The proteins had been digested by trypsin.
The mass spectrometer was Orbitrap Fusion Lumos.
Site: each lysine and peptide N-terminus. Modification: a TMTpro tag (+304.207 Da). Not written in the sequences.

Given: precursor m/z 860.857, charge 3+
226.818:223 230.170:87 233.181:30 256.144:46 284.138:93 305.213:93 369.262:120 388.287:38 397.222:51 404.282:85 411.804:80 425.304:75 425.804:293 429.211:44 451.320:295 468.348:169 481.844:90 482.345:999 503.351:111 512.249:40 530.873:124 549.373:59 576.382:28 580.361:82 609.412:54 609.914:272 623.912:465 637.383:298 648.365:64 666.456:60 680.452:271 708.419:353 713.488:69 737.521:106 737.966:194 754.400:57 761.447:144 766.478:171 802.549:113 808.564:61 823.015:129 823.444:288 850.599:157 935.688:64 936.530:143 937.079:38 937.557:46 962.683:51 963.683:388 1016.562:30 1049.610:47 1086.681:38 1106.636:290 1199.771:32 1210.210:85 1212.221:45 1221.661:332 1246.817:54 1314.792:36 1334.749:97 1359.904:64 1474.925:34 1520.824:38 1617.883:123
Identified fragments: 482.35 (b3++); 623.91 (b5++); 963.68 (b3); 708.42 (y4); 1221.66 (y9); 637.38 (y3); 451.32 (y1); 425.80 (b2++); 1106.64 (y8); 823.44 (y5); 680.45 (b6++); 737.97 (b7++); 766.48 (b8++); 850.60 (b2); 936.53 (y6); 823.02 (b9++); 530.87 (b4++); 1617.88 (y12); 369.26 (b1++); 737.52 (b1); 1334.75 (y10); 284.14 (int PW); 305.21 (whole tag); 580.36 (y2); 1359.90 (b6); 935.69 (a3); 1246.82 (b5); 397.22 (int LPW); 1049.61 (y7); 256.14 (int PW-CO); 512.25 (int PWID); 1520.82 (y11); 937.08 (b11++); 1474.93 (b7)
Peptide matches:
- KLLPWIDGLLDAGEK	99%
Molecular formula: C102[13C]21H201N21[15N]6O31
Intensity explained: 73%
Residues whose order the peaks leave open: none